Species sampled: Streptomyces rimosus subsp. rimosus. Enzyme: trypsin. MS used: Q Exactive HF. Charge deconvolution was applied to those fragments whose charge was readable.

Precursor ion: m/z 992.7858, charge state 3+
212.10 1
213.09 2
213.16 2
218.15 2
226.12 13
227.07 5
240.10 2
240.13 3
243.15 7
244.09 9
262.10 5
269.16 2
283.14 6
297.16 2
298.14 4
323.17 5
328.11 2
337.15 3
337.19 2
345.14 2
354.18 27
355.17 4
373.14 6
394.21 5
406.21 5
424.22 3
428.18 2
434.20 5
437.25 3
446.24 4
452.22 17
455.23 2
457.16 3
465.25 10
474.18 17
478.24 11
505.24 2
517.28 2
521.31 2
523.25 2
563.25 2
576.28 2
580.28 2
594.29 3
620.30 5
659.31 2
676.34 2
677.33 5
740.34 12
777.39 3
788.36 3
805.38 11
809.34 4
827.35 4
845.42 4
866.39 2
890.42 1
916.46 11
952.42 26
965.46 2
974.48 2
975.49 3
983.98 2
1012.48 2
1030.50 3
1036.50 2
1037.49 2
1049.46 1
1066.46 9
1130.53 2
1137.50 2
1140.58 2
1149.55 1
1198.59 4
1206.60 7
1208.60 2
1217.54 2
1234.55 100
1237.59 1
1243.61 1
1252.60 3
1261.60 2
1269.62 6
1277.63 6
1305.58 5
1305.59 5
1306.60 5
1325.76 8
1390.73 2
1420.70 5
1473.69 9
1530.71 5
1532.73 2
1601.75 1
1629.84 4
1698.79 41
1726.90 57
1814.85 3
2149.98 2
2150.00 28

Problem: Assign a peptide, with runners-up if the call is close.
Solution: (+42.01)-SDQTPQQPGPAEPAGPAAPANPDFDAMTR [very strong, 99%]

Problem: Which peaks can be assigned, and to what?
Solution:
212.10  NP internal
213.09  PD internal
226.12  PQ internal
227.07  b2-18
240.13  PAA internal
244.09  DQ internal
283.14  QPG internal
297.16  AGPA internal
298.14  PAE internal
323.17  PGPA internal
337.19  PAAP internal
345.14  a3
354.18  PQQ internal
373.14  b3
394.21  PAGPA internal
452.22  PGPAE internal
455.23  QTPQ internal
457.16  b4-17
465.25  PAGPAA internal
474.18  b4
478.24  y4
523.25  PAEPAG internal
740.34  y6
809.34  b7-18
827.35  b7
952.42  y8
1066.46  y9
1130.53  y23-18(2+)
1137.50  y10
1234.55  y11
1305.59  y12
1306.60  y12 isotope
1473.69  y14
1530.71  y15
1601.75  y16
1698.79  y17
2150.00  y22

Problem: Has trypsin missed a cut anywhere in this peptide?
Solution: None were missed.

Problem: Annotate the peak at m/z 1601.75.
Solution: It is y16 at m/z 1601.75: the last 16 residues (AGPAAPANPDFDAMTR), charge 1+.